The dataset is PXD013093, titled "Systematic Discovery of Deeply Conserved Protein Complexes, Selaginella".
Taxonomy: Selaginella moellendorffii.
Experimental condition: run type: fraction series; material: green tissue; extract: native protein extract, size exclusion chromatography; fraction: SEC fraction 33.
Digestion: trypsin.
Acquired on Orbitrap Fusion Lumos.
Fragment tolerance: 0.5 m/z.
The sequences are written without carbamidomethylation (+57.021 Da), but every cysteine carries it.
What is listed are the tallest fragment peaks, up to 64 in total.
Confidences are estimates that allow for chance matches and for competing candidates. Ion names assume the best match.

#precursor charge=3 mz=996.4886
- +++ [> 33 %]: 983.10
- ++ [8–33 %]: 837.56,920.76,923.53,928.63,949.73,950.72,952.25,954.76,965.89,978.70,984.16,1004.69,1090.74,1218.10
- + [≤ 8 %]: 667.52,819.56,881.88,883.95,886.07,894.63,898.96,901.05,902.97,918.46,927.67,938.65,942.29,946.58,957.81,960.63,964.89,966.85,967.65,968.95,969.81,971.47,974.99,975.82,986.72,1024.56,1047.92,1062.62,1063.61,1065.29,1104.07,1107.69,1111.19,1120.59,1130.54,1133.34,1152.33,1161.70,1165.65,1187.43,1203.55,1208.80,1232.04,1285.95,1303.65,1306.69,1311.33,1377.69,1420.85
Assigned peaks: no assignments
Candidate peptides: unassigned